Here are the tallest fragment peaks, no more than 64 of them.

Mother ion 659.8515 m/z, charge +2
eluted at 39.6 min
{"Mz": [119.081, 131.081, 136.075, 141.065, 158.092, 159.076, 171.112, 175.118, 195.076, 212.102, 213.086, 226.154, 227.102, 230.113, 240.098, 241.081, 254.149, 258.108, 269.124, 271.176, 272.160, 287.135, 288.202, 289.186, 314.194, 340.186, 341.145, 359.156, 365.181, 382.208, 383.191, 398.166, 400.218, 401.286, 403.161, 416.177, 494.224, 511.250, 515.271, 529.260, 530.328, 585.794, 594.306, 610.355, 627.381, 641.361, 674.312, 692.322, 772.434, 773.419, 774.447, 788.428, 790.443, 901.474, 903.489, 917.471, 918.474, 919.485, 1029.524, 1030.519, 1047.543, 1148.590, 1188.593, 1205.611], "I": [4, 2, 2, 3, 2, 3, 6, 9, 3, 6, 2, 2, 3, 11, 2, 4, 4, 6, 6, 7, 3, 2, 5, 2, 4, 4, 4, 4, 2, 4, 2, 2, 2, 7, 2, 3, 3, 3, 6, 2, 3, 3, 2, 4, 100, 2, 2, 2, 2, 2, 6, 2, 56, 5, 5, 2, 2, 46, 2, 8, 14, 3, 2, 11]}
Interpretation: unknown

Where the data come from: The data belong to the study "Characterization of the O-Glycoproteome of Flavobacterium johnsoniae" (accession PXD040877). Organism(s): Flavobacterium johnsoniae UW101. Experimental condition: strain: UW101; extract: SDS-PAGE gel bands, trypsin digest. Cleavage enzyme: trypsin. The spectra were recorded on Orbitrap Fusion Lumos.